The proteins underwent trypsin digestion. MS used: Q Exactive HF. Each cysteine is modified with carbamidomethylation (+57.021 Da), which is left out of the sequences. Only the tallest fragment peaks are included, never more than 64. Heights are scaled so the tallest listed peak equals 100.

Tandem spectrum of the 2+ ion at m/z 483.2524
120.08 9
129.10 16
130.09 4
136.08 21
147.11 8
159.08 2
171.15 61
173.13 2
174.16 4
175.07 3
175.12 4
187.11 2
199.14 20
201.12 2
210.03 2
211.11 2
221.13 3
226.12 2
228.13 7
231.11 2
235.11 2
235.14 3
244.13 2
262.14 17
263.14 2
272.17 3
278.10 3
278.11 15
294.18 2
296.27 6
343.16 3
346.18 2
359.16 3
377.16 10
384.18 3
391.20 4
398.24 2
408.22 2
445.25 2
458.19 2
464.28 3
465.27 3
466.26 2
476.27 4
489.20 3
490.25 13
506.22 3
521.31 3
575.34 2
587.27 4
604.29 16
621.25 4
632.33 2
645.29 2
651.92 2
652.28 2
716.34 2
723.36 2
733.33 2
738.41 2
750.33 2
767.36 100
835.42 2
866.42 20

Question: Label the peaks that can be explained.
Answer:
| m/z | ion |
|---|---|
| 147.11 | y1 +K |
| 262.14 | y2 +D |
| 377.16 | y3 +D |
| 490.25 | y4 +L |
| 604.29 | y5 +N |
| 767.36 | y6 +Y |
| 384.18 | y6(2+) |
| 866.42 | y7 +V |
| 199.14 | b2 +VV |
| 129.10 | y1-18 |
| 130.09 | y1-17 |
| 244.13 | y2-18 |
| 359.16 | y3-18 |
| 587.27 | y5-17 |
| 750.33 | y6-17 |
| 171.15 | a2 |
| 228.13 | internal NL |
| 235.14 | internal VY-28 |
| 263.14 | internal VY |
| 278.11 | internal YN |
| 343.16 | internal NLD |
| 391.20 | internal YNL |
| 458.19 | internal NLDD |
| 506.22 | internal YNLD |
| 136.08 | Imm-Y |

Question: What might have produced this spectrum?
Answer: VVYNLDDK
Confidence: 99%

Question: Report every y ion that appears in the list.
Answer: y1, y2, y3, y4, y5, y6 and y7.

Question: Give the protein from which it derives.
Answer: Secreted aspartic protease 5 (SAP5, P43094), residues 392 to 399.

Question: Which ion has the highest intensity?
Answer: The ion at m/z 767.36 is y6, corresponding to the last 6 residues (YNLDDK), charge 1+.

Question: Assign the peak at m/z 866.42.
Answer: You are looking at y7 at m/z 866.42, which corresponds to the last 7 residues (VYNLDDK), charge 1+.